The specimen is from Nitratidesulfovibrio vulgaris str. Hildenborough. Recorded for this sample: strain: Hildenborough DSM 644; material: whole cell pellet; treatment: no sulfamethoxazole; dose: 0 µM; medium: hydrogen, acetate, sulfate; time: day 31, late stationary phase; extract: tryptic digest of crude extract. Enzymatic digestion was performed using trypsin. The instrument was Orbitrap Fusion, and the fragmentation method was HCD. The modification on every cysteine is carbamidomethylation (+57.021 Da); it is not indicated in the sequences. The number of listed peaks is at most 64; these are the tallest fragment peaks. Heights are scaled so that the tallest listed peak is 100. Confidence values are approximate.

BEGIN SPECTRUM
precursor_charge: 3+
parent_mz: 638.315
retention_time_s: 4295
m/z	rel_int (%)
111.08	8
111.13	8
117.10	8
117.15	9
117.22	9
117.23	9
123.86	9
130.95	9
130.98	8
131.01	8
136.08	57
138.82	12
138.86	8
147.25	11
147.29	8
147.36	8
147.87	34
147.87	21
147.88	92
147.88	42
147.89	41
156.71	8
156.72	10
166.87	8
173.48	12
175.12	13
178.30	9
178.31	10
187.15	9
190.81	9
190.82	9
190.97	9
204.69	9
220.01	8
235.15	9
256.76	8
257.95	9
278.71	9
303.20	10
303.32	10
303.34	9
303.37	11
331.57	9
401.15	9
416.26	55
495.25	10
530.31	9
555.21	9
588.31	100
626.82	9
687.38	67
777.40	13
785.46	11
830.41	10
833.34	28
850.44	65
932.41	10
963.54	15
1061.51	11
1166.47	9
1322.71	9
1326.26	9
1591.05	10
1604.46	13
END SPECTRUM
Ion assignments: 175.12 y1 +R; 416.26 y4 +GIA; 588.31 y6 +GD; 687.38 y7 +V; 850.44 y8 +Y; 963.54 y9 +L; 833.34 b8-H2O; 932.41 b9-H2O; 136.08 imm. Y
Proposed peptide: VEM(ox)SETGTVLYVGDGIAR
Match probability: 90%
Mods: oxidation on M3; Intensity explained: 37%; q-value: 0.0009; Measured neutral mass: 1911.923 Da; Order taken from the database: V1-V9, G13-D14, G15-A17